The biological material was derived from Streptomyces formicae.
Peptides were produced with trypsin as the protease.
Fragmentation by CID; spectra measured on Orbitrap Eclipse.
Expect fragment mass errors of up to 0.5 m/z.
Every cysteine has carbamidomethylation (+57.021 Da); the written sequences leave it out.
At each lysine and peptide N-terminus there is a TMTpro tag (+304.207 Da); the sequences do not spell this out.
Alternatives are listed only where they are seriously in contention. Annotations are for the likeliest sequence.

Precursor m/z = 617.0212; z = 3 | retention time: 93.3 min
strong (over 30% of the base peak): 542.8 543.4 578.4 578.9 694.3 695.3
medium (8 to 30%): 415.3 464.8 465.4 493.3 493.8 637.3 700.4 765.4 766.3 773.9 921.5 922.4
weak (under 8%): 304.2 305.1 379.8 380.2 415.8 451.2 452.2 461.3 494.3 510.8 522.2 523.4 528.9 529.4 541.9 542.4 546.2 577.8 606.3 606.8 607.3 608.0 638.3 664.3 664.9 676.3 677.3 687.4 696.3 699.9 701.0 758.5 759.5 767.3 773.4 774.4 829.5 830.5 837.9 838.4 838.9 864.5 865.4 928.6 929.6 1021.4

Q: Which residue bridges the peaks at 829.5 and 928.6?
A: The gap amounts to 99.1; the matching residue is valine (V) at residue mass 99.1.

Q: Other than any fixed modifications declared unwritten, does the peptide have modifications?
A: No modifications to list.

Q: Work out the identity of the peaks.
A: y2+ (304.2), y3+ (451.2), y4+ (522.2), y5+ (637.3), y6+ (694.3), y7+ (765.4), y8+ (864.5), y9+ (921.5), y10++ (510.8), b6+ (829.5), b6++ (415.3), b7+ (928.6), b7++ (464.8), b8++ (493.3), b9++ (542.8), b10++ (578.4), b13++ (700.4), b14++ (773.9), b15++ (837.9), y6-H2O+ (676.3), y4+ M+1 (523.4), y6-H2O+ M+1 (677.3), y6+ M+1 (695.3), y7+ M+1 (766.3), b6+ M+1 (830.5), b7+ M+1 (929.6)

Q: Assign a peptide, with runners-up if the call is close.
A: LLVGAAVGVAGDAFER - 0.99

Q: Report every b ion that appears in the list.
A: b6, b7, b8, b9, b10, b13, b14 and b15.

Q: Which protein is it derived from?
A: Inosine-5'-monophosphate dehydrogenase (guaB, A0A291QED6), residues 225 to 240.